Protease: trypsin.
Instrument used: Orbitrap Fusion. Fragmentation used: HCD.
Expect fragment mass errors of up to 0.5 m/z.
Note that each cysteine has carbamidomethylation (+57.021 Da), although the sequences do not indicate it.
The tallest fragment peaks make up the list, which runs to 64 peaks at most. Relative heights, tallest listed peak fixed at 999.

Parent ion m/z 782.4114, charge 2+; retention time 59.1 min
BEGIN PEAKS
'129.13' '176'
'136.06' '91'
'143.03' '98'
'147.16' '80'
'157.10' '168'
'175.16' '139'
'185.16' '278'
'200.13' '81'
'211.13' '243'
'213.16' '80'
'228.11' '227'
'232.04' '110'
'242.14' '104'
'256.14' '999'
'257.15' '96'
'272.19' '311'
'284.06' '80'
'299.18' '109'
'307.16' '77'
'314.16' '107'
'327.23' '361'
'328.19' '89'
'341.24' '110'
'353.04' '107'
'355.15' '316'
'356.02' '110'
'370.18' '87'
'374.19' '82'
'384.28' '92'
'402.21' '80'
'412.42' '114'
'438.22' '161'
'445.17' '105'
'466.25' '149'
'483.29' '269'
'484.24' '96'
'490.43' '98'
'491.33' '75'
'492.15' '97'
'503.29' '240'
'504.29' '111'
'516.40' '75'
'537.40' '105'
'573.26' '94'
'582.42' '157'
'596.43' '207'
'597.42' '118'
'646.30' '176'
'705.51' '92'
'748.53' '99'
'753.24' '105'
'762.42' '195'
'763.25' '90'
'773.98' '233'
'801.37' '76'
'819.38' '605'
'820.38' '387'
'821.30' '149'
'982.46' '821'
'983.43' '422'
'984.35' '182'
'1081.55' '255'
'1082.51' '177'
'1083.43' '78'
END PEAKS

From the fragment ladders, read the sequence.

A precursor at m/z 782.4114 with charge 2+ means a neutral mass of 1562.808 Da.

Reading the y ions from the C-terminus, with water plus a proton (19.018) as the start:
y1 175.16: +156.14 = R
y2 232.04: +56.88 = G
y4 402.21: +170.17 = maybe A + V, or G + L/I; order not shown
y5 503.29: +101.08 = T
y? 762.42: +259.13 = maybe C(+57.02) + V, or K/Q + M; order not shown
y? 819.38: +56.96 = G
y? 982.46: +163.08 = Y
y? 1081.55: +99.09 = V
Difference between MH+ and the last y ion: 482.27 = a gap, left open

The b-ion series, read from the N-terminus, with a start of 1.007 (one proton):
b2 143.03: +142.02 = perhaps A + A
b3 256.14: +113.11 = L/I
b4 355.15: +99.01 = V
b5 483.29: +128.14 = K/Q
b6 582.42: +99.13 = V

Partial sequence: [142.02 Da]LV(K/Q)VYG[259.13 Da]T[170.17 Da]GR. I and L are not distinguished.

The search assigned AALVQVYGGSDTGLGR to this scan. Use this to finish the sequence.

AA weighs 142.074, for the gap of 142.02.
GSD weighs 259.080, for the gap of 259.13.
GL weighs 170.106, for the gap of 170.17.
The peptide's calculated mass is 1562.805 Da.

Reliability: almost certain, 99%
Peak labels:
256.14: b3
982.46: y10
819.38: y9
983.43: y10 isotope
820.38: y9 isotope
327.23: y3-18 or a4
355.15: b4
483.29: b5
1081.55: y11
503.29: y5
228.11: a3
762.42: y8
1082.51: y11 isotope
157.10: y1-18
582.42: b6
466.25: b5-17
175.16: y1
356.02: b4 isotope
232.04: y2
143.03: b2
484.24: b5 isotope
384.28: y4-18
136.06: imm. Y
763.25: y8 isotope
402.21: y4
801.37: y9-18